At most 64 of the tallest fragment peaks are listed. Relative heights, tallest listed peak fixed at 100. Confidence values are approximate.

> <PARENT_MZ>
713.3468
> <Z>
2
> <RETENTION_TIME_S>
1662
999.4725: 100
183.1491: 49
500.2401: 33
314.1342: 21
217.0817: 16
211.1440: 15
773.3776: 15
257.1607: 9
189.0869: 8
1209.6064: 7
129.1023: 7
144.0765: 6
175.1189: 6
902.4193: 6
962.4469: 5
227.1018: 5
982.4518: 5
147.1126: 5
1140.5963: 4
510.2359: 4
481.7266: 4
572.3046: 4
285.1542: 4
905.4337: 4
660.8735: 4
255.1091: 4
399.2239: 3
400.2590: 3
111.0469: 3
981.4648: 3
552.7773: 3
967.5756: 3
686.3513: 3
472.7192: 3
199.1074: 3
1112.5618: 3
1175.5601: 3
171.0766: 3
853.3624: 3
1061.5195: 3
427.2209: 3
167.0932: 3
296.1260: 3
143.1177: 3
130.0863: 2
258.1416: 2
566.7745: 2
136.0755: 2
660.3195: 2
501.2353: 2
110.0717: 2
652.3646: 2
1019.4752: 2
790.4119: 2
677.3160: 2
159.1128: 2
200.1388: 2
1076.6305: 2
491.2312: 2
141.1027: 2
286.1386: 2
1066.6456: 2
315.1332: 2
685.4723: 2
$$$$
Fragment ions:
mz,ion
147.1126,y1
400.2590,y4
572.3046,y5
686.3513,y6
773.3776,y7
902.4193,y8
999.4725,y9
500.2401,y9++
1112.5618,y10
1209.6064,y11
217.0817,b2
314.1342,b3
427.2209,b4
129.1023,y1-H2O
130.0863,y1-NH3
981.4648,y9-H2O
982.4518,y9-NH3
491.2312,y9-H2O++
296.1260,b3-H2O
189.0869,a2
286.1386,a3
399.2239,a4
183.1491,int. PI-CO
199.1074,int. EP-CO
211.1440,int. PI
227.1018,int. EP
Suggested sequence: SEPIPESND(+57.02)GPVK
Assignment confidence: medium, 70%
Could also be: -
Neutral mass: 1424.679 Da

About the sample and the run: This sample is of Equus caballus origin. Conditions of this sample: material: embryo (conceptus). Cleaved with trypsin. MS instrument: Q Exactive HF | fragmentation: HCD.